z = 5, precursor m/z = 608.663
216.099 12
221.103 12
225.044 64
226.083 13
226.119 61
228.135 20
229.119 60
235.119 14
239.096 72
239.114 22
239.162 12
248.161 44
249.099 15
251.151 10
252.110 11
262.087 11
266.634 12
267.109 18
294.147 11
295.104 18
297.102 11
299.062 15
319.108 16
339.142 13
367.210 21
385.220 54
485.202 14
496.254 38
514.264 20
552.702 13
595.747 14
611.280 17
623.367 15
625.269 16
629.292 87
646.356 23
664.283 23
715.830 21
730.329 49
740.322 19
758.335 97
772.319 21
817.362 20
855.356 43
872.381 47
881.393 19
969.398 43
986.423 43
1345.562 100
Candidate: DIEENRNETNKDDIYGM(ox)NNEDEHTK, probability 90%
PTMs: oxidation on M17
Molecular formula: C121H187N37O53S
Matched intensity: 53%
Source protein: Uncharacterized protein (PF3D7_0707200, C0H4L9)
Location: 84-108
Organism: Plasmodium falciparum
Stretches of unproven order: D1-I2, E3-Y15, G16-M17, T24-K25
Interpreted peaks:
216.099 → TN internal
221.103 → HT-H2O internal
229.119 → b2
239.114 → HT internal
248.161 → y2
249.099 → EH-H2O internal
262.087 → M(ox)N internal
267.109 → EH internal
319.108 → GM(ox)N internal
367.210 → y3-H2O
385.220 → y3
485.202 → y8-NH3²⁺
496.254 → y4-H2O
514.264 → y4
595.747 → y10²⁺
611.280 → y5-H2O
629.292 → y5
740.322 → b6-NH3
758.335 → y6
855.356 → y7-NH3
872.381 → y7
969.398 → y8-NH3
986.423 → y8

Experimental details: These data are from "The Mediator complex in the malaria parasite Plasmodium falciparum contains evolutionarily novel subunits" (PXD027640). Origin (species): Plasmodium falciparum 3D7. Co-immunoprecipitation of HA-tagged PfMed31 from P. falciparum 3D7 parasites; bound proteins analysed by LC-MS/MS on a Q Exactive. Experimental condition: strain: 3D7; genotype: PfMed31 HA-tagged; treatment: bait: PfMed31-HA. Proteins were proteolysed with trypsin. Which instrument? Q Exactive.